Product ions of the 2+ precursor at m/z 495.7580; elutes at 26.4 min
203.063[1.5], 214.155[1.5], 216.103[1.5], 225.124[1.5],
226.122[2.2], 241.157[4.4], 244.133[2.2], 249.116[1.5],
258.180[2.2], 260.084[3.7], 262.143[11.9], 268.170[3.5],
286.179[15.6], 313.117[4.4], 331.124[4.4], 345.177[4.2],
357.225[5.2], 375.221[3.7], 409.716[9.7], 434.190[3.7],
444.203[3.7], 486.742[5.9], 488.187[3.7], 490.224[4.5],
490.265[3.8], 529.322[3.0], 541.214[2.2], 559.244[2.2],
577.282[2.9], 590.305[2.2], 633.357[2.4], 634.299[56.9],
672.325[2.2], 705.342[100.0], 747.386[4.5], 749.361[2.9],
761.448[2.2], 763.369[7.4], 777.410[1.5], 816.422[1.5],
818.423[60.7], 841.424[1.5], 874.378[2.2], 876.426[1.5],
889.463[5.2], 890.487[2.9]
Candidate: TALAGSDIDK - high
Monoisotopic mass: 989.5029 Da
Matched intensity: 74%
Backbone bonds with an ion: 7 of 9
Neutral mass: 989.501 Da
Residues whose order the peaks leave open: S6-D7, D9-K10
Peak labels: 244.133 y2-H2O | 258.180 a3 | 262.143 y2 | 268.170 b3-H2O | 286.179 b3 | 331.124 int(AGSD) | 375.221 y3 | 409.716 y8^2+ | 577.282 y5 | 634.299 y6 | 705.342 y7 | 818.423 y8 | 889.463 y9

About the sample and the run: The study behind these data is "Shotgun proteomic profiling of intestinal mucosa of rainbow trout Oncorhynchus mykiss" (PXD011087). Species: Oncorhynchus mykiss. The enzyme used for digestion was trypsin. MS used: TripleTOF 5600.